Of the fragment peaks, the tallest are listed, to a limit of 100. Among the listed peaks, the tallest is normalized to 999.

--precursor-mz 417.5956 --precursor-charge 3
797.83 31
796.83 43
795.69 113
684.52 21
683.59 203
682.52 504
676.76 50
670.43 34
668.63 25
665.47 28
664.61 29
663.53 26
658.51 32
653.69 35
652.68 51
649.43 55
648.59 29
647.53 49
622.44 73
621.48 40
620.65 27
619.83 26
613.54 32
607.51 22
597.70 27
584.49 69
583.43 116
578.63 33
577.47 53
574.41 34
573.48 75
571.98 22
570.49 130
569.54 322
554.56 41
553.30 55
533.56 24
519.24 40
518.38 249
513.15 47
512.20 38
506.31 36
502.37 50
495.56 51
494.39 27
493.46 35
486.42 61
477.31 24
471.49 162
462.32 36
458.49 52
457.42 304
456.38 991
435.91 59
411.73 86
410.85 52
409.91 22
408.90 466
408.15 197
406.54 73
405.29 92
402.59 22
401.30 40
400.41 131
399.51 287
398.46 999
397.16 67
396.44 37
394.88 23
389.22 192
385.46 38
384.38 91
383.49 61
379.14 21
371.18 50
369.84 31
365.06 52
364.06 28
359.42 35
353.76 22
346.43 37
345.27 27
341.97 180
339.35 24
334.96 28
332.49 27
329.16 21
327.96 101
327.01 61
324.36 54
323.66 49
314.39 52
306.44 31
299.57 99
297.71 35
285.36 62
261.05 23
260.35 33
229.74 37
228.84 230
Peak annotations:
- b7^2, 398.46
- y4, 456.38
- b6, 682.52
- y5, 569.54
- y4 13C, 457.42
- y4^2, 228.84
- b6 13C, 683.59
- b6^2, 341.97
- y5 13C, 570.49
- b5, 583.43
- b7, 795.69
- parent-H2O^3, 411.73
- b7 13C, 796.83
- y3, 359.42
- y2, 260.35
- y6, 668.63
- b3, 339.35
Match: KPIDEVIPVLK, probability 98%
Calculated monoisotopic mass: 1249.7646 Da; Mass error: +0.3 ppm; Matched intensity: 47%; Backbone bonds with an ion: 6 of 10; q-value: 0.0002; Residues the ladder does not order: K1-I3, D4-E5, L10-K11

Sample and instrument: The sample under study is from Selaginella moellendorffii. The proteins underwent trypsin digestion. The instrument in this experiment was Orbitrap Fusion Lumos. Expect fragment mass errors of up to 0.5 m/z.